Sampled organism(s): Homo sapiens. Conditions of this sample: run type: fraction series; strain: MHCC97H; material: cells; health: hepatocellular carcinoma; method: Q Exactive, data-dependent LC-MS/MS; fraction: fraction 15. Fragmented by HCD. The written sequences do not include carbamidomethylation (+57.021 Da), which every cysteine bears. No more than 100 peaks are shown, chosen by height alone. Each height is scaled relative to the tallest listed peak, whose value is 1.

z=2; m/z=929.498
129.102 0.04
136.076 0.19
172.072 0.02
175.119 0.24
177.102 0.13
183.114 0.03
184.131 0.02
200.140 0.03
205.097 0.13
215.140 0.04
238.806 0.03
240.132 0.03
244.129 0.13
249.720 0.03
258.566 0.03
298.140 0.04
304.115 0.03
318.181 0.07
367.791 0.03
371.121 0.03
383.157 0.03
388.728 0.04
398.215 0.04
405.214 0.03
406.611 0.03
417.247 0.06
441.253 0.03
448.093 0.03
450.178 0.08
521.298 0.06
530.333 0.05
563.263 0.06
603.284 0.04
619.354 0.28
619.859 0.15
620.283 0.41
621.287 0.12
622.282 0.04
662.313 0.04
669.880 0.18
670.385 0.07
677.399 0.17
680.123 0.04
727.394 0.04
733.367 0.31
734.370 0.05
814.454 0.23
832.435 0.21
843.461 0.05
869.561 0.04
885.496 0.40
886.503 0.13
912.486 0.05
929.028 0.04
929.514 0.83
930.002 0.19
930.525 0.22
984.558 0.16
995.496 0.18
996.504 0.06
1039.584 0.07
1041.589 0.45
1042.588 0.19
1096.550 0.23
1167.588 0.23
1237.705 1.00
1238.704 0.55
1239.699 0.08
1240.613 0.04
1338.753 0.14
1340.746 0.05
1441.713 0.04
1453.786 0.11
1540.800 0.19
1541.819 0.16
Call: GFLSDTPVGVAHFILER (prob. 99%)
Mods: none
Calculated monoisotopic mass: 1856.9785 Da
Backbone bonds with an ion: 13 of 16
Species: Homo sapiens
Peak annotations: y11+ = 1237.705; y11+ isotope = 1238.704; y9+ = 1041.589; y7+ = 885.496; y11++ = 619.354; y1+ = 175.119; y6+ = 814.454; y9+ isotope = 1042.588; y14+ = 1540.800; y12++ = 669.880; y5+ = 677.399; y8+ = 984.558; y11++ isotope = 619.859; y12+ = 1338.753; b2+ = 205.097; y7+ isotope = 886.503; a2+ = 177.102; y13+ = 1453.786; y11+ 2nd isotope = 1239.699; y12++ isotope = 670.385; b3+ = 318.181; y3+ = 417.247; y9++ = 521.298; y4+ = 530.333; b6-H2O+ = 603.284; y13++ = 727.394; b4+ = 405.214; internal SDT = 304.115